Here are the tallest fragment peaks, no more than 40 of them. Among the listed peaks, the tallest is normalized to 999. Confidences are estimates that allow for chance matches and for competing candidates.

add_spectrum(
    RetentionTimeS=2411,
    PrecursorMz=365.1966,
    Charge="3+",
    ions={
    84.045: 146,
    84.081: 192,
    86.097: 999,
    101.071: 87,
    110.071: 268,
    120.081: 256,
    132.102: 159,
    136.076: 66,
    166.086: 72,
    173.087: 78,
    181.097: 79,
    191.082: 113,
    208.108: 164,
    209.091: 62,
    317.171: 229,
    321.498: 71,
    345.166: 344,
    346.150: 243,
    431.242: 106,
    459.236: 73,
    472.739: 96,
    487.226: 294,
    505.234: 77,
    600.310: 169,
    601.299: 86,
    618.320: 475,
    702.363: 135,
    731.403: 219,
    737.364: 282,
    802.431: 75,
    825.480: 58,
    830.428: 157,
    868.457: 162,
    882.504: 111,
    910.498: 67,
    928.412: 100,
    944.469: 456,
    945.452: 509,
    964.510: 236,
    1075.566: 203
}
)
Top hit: QPHLSRQDL, probability 0.99
PTMs: none
Formula: C46H76N16O15
Monoisotopic mass: 1092.5676 Da
Precursor error: +0.3 ppm
Intensity explained: 69%
Bonds covered: 4 of 8
Order not shown by the fragments: Q1-P2, S5-D8
Ions assigned:
Q-NH3 immonium 84.045
L/I immonium 86.097
a(1) 101.071
H immonium 110.071
y(1) 132.102
b(3)-H2O^2+ 173.087
b(2)-H2O 208.108
b(2)-NH3 209.091
b(3)-H2O 345.166
b(3)-NH3 346.150
b(4)-NH3 459.236
b(8)-H2O^2+ 472.739
internal-SRQD 487.226
y(5)-H2O 600.310
y(5)-NH3 601.299
y(5) 618.320
b(6)-NH3 702.363
y(6) 731.403
b(7)-NH3 830.428
y(7) 868.457
b(8)-H2O 944.469
b(8)-NH3 945.452

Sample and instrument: Taxonomy: Homo sapiens. The sample: extract: MHC class I immunoprecipitated peptides. The samples were not digested with a protease. Analysis was carried out on orbitrap.